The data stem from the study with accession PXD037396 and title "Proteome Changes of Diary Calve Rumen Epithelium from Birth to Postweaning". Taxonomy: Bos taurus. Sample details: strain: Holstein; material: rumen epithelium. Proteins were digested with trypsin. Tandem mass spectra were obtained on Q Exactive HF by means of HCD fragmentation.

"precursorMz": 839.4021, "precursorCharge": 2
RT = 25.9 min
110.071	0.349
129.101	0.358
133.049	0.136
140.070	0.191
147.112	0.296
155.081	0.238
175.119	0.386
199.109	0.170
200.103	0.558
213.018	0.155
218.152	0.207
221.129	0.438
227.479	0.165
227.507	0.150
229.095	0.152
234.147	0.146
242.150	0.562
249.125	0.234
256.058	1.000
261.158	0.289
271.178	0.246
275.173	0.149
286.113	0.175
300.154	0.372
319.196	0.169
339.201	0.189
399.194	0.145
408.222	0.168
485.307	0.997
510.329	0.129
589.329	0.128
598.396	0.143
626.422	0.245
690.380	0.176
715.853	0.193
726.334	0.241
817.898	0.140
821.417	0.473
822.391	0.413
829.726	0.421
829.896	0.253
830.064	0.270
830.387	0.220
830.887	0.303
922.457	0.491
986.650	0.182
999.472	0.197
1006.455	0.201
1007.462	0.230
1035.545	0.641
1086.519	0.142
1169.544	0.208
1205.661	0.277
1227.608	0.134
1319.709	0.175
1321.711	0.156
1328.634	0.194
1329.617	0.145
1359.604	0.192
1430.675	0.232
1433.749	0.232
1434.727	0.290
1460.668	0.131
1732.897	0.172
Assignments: y(1)-H2O 129.101, y(1) 147.112, y(2) 218.152, a(2) 221.129, b(2) 249.125, y(3) 319.196, p-H2O(2+) 830.387, p-NH3(2+) 830.887, b(8) 922.457, b(9)-NH3 1006.455, b(9)-NH3 M+1 1007.462, y(12) 1328.634, b(12) 1359.604, b(13) 1460.668
Proposed sequence: TFTTQETITNAETAK + a sodium ion in place of a proton (+21.982 Da) (site open)
Confidence: 0.30
Also possible: something else (0.70)